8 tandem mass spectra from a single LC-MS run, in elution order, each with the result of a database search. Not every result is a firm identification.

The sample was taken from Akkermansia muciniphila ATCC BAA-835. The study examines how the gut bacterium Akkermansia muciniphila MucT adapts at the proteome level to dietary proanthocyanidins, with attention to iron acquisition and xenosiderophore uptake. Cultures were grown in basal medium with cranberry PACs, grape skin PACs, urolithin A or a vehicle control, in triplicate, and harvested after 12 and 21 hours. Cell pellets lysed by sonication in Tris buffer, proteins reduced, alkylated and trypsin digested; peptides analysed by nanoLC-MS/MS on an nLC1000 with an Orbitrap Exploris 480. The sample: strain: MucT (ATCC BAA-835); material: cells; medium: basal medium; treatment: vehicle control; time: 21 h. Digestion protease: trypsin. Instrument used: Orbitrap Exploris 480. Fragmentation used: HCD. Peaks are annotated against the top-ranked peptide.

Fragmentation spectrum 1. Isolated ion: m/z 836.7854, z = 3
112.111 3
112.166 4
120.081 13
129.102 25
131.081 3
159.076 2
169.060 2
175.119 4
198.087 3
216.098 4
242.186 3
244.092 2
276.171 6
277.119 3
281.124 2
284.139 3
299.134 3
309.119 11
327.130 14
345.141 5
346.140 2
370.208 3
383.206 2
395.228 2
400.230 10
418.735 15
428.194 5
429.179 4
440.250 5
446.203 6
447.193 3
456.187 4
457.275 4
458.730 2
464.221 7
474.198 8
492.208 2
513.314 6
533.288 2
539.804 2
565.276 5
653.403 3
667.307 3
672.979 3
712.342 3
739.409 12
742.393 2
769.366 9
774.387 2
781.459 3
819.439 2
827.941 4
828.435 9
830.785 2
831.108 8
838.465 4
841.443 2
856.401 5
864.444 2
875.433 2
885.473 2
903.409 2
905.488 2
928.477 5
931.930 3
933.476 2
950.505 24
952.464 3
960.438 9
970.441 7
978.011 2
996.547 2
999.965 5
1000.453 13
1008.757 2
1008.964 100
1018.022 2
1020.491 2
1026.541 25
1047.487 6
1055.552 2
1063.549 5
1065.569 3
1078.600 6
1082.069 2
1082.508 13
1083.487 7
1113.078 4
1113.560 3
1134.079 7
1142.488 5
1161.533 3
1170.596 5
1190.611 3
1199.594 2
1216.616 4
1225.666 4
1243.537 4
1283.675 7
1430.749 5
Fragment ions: {"120.08": "imm F", "175.12": "y1", "198.09": "internal GAS-H2O", "216.10": "internal GAS", "242.19": "b2", "370.21": "y7^2+", "383.21": "y4-NH3", "400.23": "y4", "418.74": "y8^2+", "440.25": "b4-NH3", "457.28": "b4", "513.31": "y5", "539.80": "y10^2+", "653.40": "b6", "739.41": "y7", "781.46": "b8", "819.44": "y8-NH3", "827.94": "b16-H2O^2+", "828.44": "b16-NH3^2+", "830.79": "precursor-H2O^3+", "831.11": "precursor-NH3^3+", "864.44": "y16^2+", "885.47": "b17^2+", "928.48": "y18^2+", "933.48": "y9-NH3", "950.51": "y9", "978.01": "y19^2+", "996.55": "b11", "1018.02": "y20-NH3^2+", "1026.54": "y20^2+", "1078.60": "y10", "1134.08": "y22^2+", "1170.60": "b12", "1225.67": "y11", "1283.68": "b13", "1430.75": "b14"}
Rank 1: KLSQPVGASAGC(+71.04)IFKNPPEIPAGR (confidence 0.90)
Molecular formula: C111H182N32O32S; Matched intensity: 36%; Residues whose order the peaks leave open: K1-L2, S3-Q4, G7-A8, S9-G11, P18-E19, P21-G23

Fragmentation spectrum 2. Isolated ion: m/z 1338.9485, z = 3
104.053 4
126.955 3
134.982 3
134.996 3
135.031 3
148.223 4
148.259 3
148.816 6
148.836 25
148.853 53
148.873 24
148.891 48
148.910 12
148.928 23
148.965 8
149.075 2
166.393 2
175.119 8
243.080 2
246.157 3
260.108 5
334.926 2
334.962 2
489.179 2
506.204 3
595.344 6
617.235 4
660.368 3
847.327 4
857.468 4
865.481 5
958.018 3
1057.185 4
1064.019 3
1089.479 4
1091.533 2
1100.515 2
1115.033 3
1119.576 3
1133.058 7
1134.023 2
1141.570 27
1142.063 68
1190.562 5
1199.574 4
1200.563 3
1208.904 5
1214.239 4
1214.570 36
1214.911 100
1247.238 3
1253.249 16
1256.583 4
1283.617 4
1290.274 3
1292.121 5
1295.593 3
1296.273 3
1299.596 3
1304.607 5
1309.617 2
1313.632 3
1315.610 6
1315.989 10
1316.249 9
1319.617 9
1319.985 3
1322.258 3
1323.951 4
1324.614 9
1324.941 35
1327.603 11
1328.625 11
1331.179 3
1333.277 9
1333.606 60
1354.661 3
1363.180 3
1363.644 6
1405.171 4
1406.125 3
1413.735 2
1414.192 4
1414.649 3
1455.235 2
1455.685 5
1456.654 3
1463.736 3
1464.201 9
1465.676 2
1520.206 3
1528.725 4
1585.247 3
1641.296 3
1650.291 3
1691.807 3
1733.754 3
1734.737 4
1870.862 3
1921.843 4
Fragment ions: {"104.05": "imm M", "175.12": "y1", "243.08": "b2-NH3", "246.16": "y2", "260.11": "b2", "489.18": "b4", "595.34": "y10^2+", "617.24": "b5", "847.33": "b7", "865.48": "y15^2+", "1133.06": "y20-NH3^2+", "1141.57": "y20^2+", "1142.06": "y20^2+ isotope", "1190.56": "y21-NH3^2+", "1214.24": "y33^3+", "1333.28": "precursor-NH3^3+", "1733.75": "b16", "1921.84": "b18"}
Rank 1: MQDNQTELETTAAANDTSC(+71.04)SCPSARELAVTRFQQAR (confidence 0.35); else other (confidence 0.65)

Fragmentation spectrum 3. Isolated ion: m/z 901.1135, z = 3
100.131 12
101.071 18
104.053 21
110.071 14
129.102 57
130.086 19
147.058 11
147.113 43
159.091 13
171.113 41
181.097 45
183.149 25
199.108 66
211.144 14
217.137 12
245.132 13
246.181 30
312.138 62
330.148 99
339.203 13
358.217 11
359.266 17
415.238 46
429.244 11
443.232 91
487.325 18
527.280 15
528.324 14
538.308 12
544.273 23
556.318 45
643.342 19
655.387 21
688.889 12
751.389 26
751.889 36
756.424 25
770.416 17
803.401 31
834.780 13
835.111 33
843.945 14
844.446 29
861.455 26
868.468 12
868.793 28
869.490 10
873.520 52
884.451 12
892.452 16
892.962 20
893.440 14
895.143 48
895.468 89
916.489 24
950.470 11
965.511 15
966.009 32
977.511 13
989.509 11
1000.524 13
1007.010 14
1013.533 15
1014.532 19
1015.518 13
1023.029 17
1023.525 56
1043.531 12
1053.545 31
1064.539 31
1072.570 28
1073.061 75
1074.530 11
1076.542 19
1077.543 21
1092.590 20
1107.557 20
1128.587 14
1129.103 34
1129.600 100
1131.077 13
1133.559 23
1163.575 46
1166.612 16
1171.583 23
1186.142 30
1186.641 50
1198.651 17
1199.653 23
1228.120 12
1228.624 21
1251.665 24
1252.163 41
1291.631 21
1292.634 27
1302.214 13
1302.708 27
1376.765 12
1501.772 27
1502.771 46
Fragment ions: {"101.07": "a1", "104.05": "imm M", "110.07": "imm H", "129.10": "y1-H2O", "130.09": "y1-NH3", "147.11": "y1", "159.09": "imm W", "527.28": "y9^2+", "688.89": "y12^2+", "803.40": "y7", "893.44": "b14^2+", "916.49": "y8", "1007.01": "y17^2+", "1053.55": "y9", "1064.54": "y18^2+", "1128.59": "y19^2+", "1166.61": "y10", "1376.77": "y12"}
Rank 1: QMWKDYEGIC(+71.04)PIIHITNAQNQK (confidence 0.35); else other (confidence 0.65)

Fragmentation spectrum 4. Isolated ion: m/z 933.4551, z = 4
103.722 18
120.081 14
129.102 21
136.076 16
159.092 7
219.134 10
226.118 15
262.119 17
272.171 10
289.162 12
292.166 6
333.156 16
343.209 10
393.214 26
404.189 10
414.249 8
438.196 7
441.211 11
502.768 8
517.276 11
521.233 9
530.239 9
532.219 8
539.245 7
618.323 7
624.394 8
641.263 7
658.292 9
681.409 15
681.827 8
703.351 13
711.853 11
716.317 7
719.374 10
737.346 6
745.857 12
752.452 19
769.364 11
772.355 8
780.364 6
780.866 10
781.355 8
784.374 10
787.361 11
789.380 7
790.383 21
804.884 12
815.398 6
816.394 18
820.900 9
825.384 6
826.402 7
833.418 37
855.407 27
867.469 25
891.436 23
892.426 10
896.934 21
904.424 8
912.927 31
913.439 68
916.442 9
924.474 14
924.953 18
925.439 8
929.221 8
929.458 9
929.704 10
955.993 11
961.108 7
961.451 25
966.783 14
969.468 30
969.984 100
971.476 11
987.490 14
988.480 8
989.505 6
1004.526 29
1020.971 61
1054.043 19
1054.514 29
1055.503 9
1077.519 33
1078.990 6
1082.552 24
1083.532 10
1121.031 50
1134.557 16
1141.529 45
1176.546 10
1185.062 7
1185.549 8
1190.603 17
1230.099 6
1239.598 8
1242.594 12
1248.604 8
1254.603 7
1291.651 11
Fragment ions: {"136.08": "imm Y", "159.09": "imm W", "226.12": "internal PAG", "289.16": "y2", "404.19": "y3", "438.20": "internal PAGPD", "517.28": "y4", "532.22": "b4", "539.25": "internal PAGPDT", "703.35": "y5", "784.37": "y13^2+", "790.38": "y6", "820.90": "b14^2+", "826.40": "b23^3+", "891.44": "y7", "896.93": "y16^2+", "904.42": "b16-H2O^2+", "913.44": "b16^2+", "969.98": "b17^2+", "1054.04": "b19^2+", "1054.51": "y8", "1082.55": "b20^2+", "1141.53": "y9", "1230.10": "b23-H2O^2+", "1254.60": "y10"}
Rank 1: C(+71.04)KNDKRPEILGAEDANLPAGPDTISYTSWLDNR (confidence 0.35); else other (confidence 0.65)

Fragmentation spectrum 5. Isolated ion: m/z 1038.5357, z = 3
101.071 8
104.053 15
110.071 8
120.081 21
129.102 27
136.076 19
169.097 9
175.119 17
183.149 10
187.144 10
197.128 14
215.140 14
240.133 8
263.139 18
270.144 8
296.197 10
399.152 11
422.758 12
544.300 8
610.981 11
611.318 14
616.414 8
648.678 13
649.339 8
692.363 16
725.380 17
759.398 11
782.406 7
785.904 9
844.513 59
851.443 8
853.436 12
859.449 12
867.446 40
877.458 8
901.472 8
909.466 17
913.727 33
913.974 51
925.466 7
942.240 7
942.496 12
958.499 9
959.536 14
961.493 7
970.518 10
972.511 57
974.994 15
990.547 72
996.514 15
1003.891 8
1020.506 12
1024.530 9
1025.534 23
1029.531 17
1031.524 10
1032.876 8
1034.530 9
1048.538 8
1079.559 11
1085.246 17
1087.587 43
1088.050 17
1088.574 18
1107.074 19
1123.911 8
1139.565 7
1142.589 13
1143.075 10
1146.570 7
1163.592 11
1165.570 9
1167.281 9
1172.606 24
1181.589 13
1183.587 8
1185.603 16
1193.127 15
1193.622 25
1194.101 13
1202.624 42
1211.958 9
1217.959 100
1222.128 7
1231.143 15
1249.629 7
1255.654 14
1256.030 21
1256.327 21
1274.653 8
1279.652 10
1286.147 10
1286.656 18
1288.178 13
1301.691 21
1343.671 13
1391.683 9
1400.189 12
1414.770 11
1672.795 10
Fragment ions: {"104.05": "imm M", "120.08": "imm F", "136.08": "imm Y", "175.12": "y1", "187.14": "a2", "197.13": "b2-H2O", "215.14": "b2", "296.20": "b3-H2O", "422.76": "y7^2+", "544.30": "y10^2+", "616.41": "y5", "844.51": "y7", "901.47": "y18^2+", "959.54": "y8", "1025.53": "y20^2+", "1087.59": "y10", "1107.07": "y21^2+", "1142.59": "y22^2+", "1185.60": "y11-NH3", "1202.62": "y11", "1286.15": "y25^2+", "1286.66": "y25^2+ isotope", "1301.69": "y12", "1391.68": "y27-NH3^2+", "1400.19": "y27^2+", "1414.77": "y13"}
Rank 1: LTVNNGETAYTFTGTGALVDGADPMSLIKR at M+1 (confidence 0.80); else LTVNN(+0.98)GETAYTFTGTGALVDGADPMSLIKR (confidence 0.10)

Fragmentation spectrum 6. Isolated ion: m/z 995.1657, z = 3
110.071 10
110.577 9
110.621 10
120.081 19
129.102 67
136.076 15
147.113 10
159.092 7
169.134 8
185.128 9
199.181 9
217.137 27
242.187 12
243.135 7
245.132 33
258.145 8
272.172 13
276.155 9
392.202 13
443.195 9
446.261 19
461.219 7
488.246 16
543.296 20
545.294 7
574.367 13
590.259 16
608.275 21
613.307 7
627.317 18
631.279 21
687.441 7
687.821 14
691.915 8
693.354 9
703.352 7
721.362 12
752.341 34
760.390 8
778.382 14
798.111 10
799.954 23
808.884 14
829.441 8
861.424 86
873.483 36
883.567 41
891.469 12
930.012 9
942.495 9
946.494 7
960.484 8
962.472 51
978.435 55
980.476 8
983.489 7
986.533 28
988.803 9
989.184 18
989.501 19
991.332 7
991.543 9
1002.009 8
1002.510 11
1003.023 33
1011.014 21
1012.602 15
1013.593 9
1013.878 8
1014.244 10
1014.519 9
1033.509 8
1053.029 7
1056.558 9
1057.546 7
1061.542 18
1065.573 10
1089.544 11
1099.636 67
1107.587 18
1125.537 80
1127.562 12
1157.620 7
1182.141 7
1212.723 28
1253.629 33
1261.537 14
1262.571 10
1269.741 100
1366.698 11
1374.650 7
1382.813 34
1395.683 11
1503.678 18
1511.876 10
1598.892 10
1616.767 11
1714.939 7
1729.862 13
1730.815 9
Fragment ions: {"120.08": "imm F", "136.08": "imm Y", "258.15": "internal LGS", "627.32": "y12^2+", "631.28": "b11^2+", "687.82": "b12^2+", "752.34": "b13^2+", "808.88": "b14^2+", "861.42": "y9", "962.47": "y10", "978.44": "b8", "1002.01": "b17-H2O^2+", "1002.51": "b17-H2O^2+ isotope", "1003.02": "y19^2+", "1011.01": "b17^2+", "1125.54": "y11", "1253.63": "y12", "1395.68": "b26-H2O^2+", "1503.68": "b13", "1616.77": "b14", "1729.86": "b15"}
Rank 1: LFDMAREDPGELELLKYTPASALGSCR at M+1 (confidence 0.90)
Molecular formula: C130H208N34O42S2; Matched intensity: 32%; Residues whose order the peaks leave open: L1-D8, P9-E11, P19-R27

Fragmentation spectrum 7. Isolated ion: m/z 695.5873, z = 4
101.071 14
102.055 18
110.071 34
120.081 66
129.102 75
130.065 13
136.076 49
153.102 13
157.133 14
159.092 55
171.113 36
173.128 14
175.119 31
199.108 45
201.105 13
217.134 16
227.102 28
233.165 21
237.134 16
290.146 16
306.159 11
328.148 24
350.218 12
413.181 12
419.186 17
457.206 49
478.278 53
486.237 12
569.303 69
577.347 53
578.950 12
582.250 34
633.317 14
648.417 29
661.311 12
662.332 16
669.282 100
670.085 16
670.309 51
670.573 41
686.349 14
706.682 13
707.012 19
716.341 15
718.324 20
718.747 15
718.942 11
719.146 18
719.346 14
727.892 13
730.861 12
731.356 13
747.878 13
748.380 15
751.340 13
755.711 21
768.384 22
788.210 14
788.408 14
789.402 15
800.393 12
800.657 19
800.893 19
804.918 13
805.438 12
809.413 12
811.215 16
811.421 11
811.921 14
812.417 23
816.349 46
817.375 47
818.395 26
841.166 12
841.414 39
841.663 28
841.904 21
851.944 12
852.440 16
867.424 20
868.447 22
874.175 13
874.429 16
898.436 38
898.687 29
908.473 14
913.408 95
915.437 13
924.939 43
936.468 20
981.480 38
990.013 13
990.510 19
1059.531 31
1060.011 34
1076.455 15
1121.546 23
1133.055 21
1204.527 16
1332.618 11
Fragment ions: {"101.07": "imm Q", "102.06": "imm E", "120.08": "imm F", "136.08": "imm Y", "159.09": "imm W", "171.11": "a2", "175.12": "y1", "199.11": "b2", "227.10": "internal PE", "290.15": "y2", "328.15": "b3", "413.18": "internal PEW", "419.19": "y3", "457.21": "y7^2+", "582.25": "y4", "661.31": "b5", "669.28": "y5", "706.68": "y17^3+", "707.01": "y17^3+ isotope", "716.34": "internal PEWFGV", "718.32": "b6", "730.86": "y11^2+", "731.36": "y11^2+ isotope", "755.71": "y18^3+", "816.35": "y6", "817.38": "b7", "851.94": "b14^2+", "852.44": "b14^2+ isotope", "867.42": "y13^2+", "913.41": "y7", "924.94": "y14^2+", "981.48": "y15^2+", "1059.53": "y17^2+", "1076.46": "y8", "1133.06": "y18^2+", "1204.53": "y9", "1332.62": "y10"}
Rank 1: TPEWFGVIDSWKKQYPFSYEDR at M+1 (confidence 0.99)
Molecular formula: C132H180N30O37; Matched intensity: 46%; Residues whose order the peaks leave open: T1-P2, S10-W11

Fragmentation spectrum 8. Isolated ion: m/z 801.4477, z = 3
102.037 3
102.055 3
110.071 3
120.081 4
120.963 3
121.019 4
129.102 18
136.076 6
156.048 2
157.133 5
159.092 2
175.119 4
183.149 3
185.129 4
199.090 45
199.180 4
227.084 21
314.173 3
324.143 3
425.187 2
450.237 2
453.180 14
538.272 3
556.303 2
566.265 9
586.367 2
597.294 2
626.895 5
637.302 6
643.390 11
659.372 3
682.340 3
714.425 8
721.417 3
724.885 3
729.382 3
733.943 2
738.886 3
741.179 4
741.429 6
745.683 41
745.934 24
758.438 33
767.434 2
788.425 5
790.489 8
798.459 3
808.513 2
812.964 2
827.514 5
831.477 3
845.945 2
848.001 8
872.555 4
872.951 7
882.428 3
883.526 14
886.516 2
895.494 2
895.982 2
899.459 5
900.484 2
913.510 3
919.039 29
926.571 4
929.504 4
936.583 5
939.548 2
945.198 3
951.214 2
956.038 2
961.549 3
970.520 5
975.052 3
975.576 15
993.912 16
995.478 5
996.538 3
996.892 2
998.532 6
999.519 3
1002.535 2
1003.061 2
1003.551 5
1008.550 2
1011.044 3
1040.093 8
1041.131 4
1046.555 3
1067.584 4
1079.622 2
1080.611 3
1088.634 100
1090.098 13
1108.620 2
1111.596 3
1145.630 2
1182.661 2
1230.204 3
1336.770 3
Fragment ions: {"102.04": "a1", "102.06": "imm E", "157.13": "internal LA-CO", "175.12": "y1", "185.13": "internal LA", "199.09": "a2", "227.08": "b2", "314.17": "internal ELA", "324.14": "b3", "425.19": "a4", "453.18": "b4", "538.27": "a5", "566.27": "b5", "586.37": "y6", "626.90": "y13^2+", "637.30": "b6", "643.39": "y7", "682.34": "b13^2+", "714.43": "y8", "733.94": "y15^2+", "738.89": "b14^2+", "758.44": "y23^3+", "788.43": "b15^2+", "790.49": "y16^2+", "827.51": "y9", "848.00": "y17^2+", "883.53": "y18^2+", "900.48": "b18-NH3^2+", "919.04": "y19^2+", "926.57": "y10", "975.58": "y20^2+", "1040.09": "y21^2+", "1079.62": "y22-H2O^2+", "1088.63": "y22^2+"}
Rank 1: (+26.02)-CPPELAADLVDRGIVLAGGGALLR (confidence 0.90)
Matched intensity: 56%; Residues whose order the peaks leave open: V10-D11, R12-G13, G19-L23